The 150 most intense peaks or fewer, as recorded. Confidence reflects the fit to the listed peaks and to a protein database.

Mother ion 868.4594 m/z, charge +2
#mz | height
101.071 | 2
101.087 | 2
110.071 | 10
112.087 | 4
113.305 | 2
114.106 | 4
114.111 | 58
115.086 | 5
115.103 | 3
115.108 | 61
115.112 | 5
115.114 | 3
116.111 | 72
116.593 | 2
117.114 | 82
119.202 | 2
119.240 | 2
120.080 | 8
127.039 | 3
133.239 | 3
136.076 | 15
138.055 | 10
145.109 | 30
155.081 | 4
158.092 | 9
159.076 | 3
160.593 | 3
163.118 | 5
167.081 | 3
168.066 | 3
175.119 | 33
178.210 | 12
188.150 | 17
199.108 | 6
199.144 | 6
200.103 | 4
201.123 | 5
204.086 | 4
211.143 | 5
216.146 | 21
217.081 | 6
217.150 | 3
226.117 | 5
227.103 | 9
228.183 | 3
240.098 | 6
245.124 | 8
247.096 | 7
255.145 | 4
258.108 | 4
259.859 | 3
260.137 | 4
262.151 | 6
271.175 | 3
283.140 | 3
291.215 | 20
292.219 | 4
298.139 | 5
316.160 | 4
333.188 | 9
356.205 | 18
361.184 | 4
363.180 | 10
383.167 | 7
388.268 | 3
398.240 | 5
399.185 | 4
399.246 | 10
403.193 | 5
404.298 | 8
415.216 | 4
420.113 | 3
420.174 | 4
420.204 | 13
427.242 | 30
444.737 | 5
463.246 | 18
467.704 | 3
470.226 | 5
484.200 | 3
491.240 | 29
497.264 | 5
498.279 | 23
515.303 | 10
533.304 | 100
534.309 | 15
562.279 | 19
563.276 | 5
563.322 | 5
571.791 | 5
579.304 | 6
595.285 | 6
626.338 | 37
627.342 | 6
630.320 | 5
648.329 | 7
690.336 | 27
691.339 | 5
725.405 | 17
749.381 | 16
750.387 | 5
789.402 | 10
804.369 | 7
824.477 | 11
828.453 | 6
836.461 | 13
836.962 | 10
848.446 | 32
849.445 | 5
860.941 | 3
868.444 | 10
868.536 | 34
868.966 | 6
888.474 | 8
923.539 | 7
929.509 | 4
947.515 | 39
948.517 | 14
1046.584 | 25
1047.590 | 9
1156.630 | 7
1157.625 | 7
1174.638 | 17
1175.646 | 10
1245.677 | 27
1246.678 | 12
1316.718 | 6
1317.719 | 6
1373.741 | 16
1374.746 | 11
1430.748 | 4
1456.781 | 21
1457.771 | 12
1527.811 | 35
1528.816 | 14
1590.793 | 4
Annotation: {"533.304": "y5", "117.114": "reporter", "116.111": "reporter", "115.108": "reporter", "114.111": "reporter", "947.515": "y9", "626.338": "b6-CH4SO", "175.119": "y1", "848.446": "y8", "145.109": "cleaved tag", "427.242": "b4-CH4SO", "491.240": "b4", "690.336": "b6", "1245.677": "y12", "1046.584": "y10", "498.279": "b5-CH4SO", "216.146": "b1", "1456.781": "y15-CH4SO", "562.279": "b5", "356.205": "b3-CH4SO", "463.246": "a4", "725.405": "b7-CH4SO", "188.150": "a1", "1174.638": "y11", "749.381": "y7", "1373.741": "y14", "534.309": "y5 M+1", "948.517": "y9 M+1", "836.461": "prec-CH4SO++", "420.204": "b3", "1246.678": "y12 M+1", "1374.746": "y14 M+1", "824.477": "b8-CH4SO", "789.402": "b7", "363.180": "b2", "1175.646": "y11 M+1", "836.962": "prec-CH4SO++ M+1", "158.092": "y1-NH3", "1047.590": "y10 M+1", "333.188": "y3", "888.474": "b8", "245.124": "y2-NH3", "1157.625": "y11-NH3", "923.539": "b9-CH4SO", "1156.630": "y11-H2O", "648.329": "y6", "262.151": "y2", "579.304": "y11-NH3++", "627.342": "b6-CH4SO M+1", "217.081": "int(TD)", "199.144": "int(VV)", "750.387": "y7 M+1", "691.339": "b6 M+1", "849.445": "y8 M+1", "403.193": "y4-NH3", "630.320": "y6-H2O", "115.112": "reporter", "201.123": "int(VT)", "398.240": "int(AQVV)", "114.106": "reporter", "929.509": "y9-H2O", "200.103": "int(AQ)", "112.087": "Imm-R-NH3", "316.160": "y3-NH3", "415.216": "int(VVTD)", "115.103": "reporter", "115.114": "reporter", "217.150": "b1 M+1", "159.076": "int(SA)", "101.071": "Imm-Q"}
Interpretation: (itraq4)-AM(ox)GAAQVVVTDLSASR 0.99
Modified residues: an iTRAQ 4-plex tag on the N-terminus and oxidation on M2; Molecular formula: C69[13C]3H126N21[15N]O25S; Calculated mass: 1734.9056 Da; Bonds covered: 14 of 15; Residues the ladder does not order: L12-S13

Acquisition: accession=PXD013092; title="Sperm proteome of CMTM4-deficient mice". Species sampled: Mus musculus. Recorded for this sample: material: sperm; itraq mix: Cmtm4 knockout and wild type. Enzyme: trypsin. The mass spectrometer used for acquisition was Q Exactive.